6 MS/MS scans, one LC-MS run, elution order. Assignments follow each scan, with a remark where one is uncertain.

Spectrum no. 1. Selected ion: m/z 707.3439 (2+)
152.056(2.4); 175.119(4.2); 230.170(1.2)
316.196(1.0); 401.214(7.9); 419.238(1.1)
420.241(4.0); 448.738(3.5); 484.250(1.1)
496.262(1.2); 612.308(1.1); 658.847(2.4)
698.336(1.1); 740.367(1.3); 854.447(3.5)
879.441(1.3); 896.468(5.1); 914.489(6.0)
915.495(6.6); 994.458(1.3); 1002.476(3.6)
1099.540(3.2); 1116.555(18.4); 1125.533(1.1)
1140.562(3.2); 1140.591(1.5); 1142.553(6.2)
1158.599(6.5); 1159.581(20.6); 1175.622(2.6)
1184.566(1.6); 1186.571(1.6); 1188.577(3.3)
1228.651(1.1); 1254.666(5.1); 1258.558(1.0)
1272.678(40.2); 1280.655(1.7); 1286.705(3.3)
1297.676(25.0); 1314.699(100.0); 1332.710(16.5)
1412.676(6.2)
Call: (+304.21)-DAGRQT(+79.97)PER
How sure: good, 90%
Interpreted peaks: 175.119 [y1], 401.214 [y3], 994.458 [y8], 420.241 [b1], 484.250 [y4-H3PO4], 612.308 [y5-H3PO4], 896.468 [y8-H3PO4], 448.738 [y8-H3PO4++], 915.495 [b6-H3PO4], 698.336 [p-H2O++]

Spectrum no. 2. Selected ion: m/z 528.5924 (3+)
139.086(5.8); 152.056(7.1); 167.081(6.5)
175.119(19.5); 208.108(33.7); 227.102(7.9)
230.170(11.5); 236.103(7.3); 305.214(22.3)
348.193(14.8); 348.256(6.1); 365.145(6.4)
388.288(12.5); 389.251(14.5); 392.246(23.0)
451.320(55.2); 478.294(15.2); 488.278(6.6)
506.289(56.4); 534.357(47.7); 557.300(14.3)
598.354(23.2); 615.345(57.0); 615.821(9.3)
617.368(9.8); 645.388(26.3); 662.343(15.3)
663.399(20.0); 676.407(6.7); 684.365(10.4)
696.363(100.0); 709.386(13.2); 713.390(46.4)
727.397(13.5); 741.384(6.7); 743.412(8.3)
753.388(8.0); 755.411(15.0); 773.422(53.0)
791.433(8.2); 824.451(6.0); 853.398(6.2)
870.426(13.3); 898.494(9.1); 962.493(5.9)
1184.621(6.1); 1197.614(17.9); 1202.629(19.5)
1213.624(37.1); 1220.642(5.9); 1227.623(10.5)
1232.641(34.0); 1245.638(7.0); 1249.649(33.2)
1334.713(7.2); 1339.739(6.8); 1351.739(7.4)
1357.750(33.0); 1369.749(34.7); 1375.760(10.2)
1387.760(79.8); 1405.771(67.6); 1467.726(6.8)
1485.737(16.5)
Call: (+304.21)-SNSS(+79.97)PEM(+15.99)K(+304.21)
How sure: fair, 75%
Alternative assignments: (+304.21)-SNS(+79.97)SPEM(+15.99)K(+304.21) (speculative, 25%)
The peaks do not settle the modification site.
Interpreted peaks for the leading candidate: 451.320 [y1], 598.354 [y2], 727.397 [y3], 824.451 [y4], 392.246 [b1], 506.289 [b2], 534.357 [y2-CH4SO], 663.399 [y3-CH4SO], 709.386 [y3-H2O], 488.278 [b2-H2O], 662.343 [b4-H3PO4], 478.294 [a2], 305.214 [intact tag]

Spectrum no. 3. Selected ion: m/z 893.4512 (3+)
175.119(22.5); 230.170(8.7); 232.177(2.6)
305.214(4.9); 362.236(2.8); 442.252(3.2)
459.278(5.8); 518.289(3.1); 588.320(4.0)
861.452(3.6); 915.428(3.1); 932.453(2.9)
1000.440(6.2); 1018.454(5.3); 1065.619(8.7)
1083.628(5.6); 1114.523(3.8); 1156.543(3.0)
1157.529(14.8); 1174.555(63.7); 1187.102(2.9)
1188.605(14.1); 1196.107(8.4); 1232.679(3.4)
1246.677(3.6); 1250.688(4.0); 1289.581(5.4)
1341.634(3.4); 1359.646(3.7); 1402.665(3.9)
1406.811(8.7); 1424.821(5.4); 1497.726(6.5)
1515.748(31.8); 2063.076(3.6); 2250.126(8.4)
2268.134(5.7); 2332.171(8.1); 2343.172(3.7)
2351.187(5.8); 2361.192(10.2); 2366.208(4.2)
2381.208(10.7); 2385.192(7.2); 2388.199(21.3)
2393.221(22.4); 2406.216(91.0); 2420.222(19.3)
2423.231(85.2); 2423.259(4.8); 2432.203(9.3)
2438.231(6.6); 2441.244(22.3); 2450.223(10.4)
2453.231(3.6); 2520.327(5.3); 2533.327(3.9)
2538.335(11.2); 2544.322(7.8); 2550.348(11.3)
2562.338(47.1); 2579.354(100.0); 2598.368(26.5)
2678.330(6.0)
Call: (+304.21)-GS(+79.97)SK(+304.21)DLLDNQSQEEQRR
How sure: tentative, 55%
Alternative assignments: (+304.21)-GSS(+79.97)K(+304.21)DLLDNQSQEEQRR (tentative, 45%)
The peaks do not settle the modification site.
Interpreted peaks for the leading candidate: 175.119 [y1], 459.278 [y3], 588.320 [y4], 932.453 [y7], 1174.555 [y9], 1289.581 [y10], 1402.665 [y11], 1515.748 [y12], 2063.076 [y14], 362.236 [b1], 442.252 [y3-NH3], 915.428 [y7-NH3], 1156.543 [y9-H2O], 1157.529 [y9-NH3], 1497.726 [y12-H2O], 518.289 [b3-H3PO4], 1065.619 [b5-H3PO4], 1406.811 [b8-H3PO4], 2678.330 [p], 305.214 [intact tag]

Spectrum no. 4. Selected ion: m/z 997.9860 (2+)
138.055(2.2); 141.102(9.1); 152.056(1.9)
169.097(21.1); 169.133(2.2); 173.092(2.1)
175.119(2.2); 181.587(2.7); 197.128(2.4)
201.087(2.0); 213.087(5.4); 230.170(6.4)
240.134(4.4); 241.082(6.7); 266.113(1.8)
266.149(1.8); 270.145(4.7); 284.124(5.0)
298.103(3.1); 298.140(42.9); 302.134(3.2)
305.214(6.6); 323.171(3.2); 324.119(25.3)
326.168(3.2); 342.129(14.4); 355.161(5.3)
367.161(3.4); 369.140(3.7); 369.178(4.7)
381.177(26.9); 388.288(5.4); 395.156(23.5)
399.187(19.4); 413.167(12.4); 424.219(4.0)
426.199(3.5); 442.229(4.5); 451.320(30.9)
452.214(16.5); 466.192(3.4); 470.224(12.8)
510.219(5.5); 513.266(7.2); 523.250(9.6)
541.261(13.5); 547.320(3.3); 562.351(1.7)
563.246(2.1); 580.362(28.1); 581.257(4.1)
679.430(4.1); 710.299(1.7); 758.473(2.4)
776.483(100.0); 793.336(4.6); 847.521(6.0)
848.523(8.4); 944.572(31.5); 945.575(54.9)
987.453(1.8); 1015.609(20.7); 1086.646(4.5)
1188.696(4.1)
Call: (+42.01)-S(+79.97)ETAPAETAAPAPVEK(+304.21)
How sure: tentative, 50%
Alternative assignments: (+42.01)-SET(+79.97)APAETAAPAPVEK(+304.21) (tentative, 45%)
The peaks do not settle the modification site.
Interpreted peaks for the leading candidate: 451.320 [y1], 580.362 [y2], 679.430 [y3], 776.483 [y4], 847.521 [y5], 944.572 [y6], 1015.609 [y7], 1086.646 [y8], 562.351 [y2-H2O], 758.473 [y4-H2O], 241.082 [b2-H3PO4], 342.129 [b3-H3PO4], 413.167 [b4-H3PO4], 510.219 [b5-H3PO4], 581.257 [b6-H3PO4], 710.299 [b7-H3PO4], 141.102 [internal-AP-CO], 169.097 [internal-AP], 169.133 [internal-PV-CO], 173.092 [internal-TA], 197.128 [internal-PV], 201.087 [internal-AE], 240.134 [internal-APA], 266.149 [internal-PAP], 270.145 [internal-TAP], 284.124 [internal-ETA-H2O], 298.140 [internal-PAE], 302.134 [internal-ETA], 326.168 [internal-PVE], 369.178 [internal-APAE], 399.187 [internal-ETAP], 470.224 [internal-PAETA], 541.261 [internal-PAETAA], 305.214 [intact tag]

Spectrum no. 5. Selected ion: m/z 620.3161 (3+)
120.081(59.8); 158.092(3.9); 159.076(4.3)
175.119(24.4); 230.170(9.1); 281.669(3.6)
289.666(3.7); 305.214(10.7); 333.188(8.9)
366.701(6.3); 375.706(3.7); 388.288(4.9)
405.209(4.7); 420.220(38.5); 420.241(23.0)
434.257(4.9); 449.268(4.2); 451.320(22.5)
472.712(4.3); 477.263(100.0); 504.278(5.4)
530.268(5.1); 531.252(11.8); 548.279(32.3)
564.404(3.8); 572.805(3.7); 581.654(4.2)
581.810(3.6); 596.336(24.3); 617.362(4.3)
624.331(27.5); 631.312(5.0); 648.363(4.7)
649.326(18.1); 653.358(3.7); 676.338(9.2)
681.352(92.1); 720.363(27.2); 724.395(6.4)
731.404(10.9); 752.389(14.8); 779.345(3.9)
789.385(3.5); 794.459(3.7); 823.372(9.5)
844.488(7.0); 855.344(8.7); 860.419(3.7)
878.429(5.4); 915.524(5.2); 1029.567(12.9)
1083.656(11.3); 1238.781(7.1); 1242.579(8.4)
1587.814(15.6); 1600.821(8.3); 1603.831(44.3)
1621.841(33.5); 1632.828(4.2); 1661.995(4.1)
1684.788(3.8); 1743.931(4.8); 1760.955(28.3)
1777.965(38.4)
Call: (+304.21)-SRS(+79.97)DNALNLVTER
How sure: tentative, 55%
Alternative assignments: (+304.21)-S(+79.97)RSDNALNLVTER (speculative, 35%)
The peaks do not settle the modification site.
Interpreted peaks for the leading candidate: 175.119 [y1], 405.209 [y3], 504.278 [y4], 617.362 [y5], 731.404 [y6], 844.488 [y7], 915.524 [y8], 1029.567 [y9], 572.805 [y10++], 472.712 [b5++], 1242.579 [b8], 158.092 [y1-NH3], 366.701 [b4-H3PO4++], 305.214 [intact tag]

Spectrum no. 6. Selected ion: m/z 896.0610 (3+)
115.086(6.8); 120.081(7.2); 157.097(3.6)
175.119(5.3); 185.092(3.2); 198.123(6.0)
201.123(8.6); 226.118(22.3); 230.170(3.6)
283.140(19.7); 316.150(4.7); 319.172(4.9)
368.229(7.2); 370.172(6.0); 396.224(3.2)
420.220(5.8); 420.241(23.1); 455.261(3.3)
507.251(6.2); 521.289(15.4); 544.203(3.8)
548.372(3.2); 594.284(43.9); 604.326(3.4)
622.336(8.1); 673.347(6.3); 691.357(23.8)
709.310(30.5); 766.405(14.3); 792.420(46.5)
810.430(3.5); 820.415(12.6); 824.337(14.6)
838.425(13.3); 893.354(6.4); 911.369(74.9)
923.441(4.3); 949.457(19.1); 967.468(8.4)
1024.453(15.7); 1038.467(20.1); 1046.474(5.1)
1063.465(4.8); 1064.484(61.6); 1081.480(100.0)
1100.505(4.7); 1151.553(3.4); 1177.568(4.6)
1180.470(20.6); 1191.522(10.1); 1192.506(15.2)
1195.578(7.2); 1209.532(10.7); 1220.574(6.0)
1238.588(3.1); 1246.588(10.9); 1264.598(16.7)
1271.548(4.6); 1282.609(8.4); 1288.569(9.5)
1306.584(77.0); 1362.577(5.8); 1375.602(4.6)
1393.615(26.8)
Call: (+304.21)-DTTS(+79.97)FEDISPQGISDDSSTGSR
How sure: firm, 98%
Interpreted peaks: 175.119 [y1], 319.172 [y3], 420.220 [y4], 507.251 [y5], 594.284 [y6], 709.310 [y7], 824.337 [y8], 911.369 [y9], 1024.453 [y10], 1081.480 [y11], 1209.532 [y12], 1306.584 [y13], 1393.615 [y14], 420.241 [b1], 521.289 [b2], 622.336 [b3], 1180.470 [b7], 893.354 [y9-H2O], 1063.465 [y11-H2O], 1191.522 [y12-H2O], 1192.506 [y12-NH3], 1288.569 [y13-H2O], 1375.602 [y14-H2O], 604.326 [b3-H2O], 691.357 [b4-H3PO4], 838.425 [b5-H3PO4], 967.468 [b6-H3PO4], 1195.578 [b8-H3PO4], 1282.609 [b9-H3PO4], 1362.577 [b9-H2O], 157.097 [internal-SP-CO], 185.092 [internal-SP], 198.123 [internal-PQ-CO], 201.123 [internal-IS], 226.118 [internal-PQ], 283.140 [internal-PQG], 316.150 [internal-DIS], 370.172 [internal-SPQG], 396.224 [internal-PQGI], 120.081 [F immonium]

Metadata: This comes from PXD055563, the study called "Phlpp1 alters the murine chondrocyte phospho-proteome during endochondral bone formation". Material from Mus musculus was analysed. Sample conditions: material: chondrocytes; extract: phosphopeptide enriched (Fe-NTA); fraction: 03. The protein sample was treated with trypsin for digestion. Instrument | Orbitrap Fusion Lumos.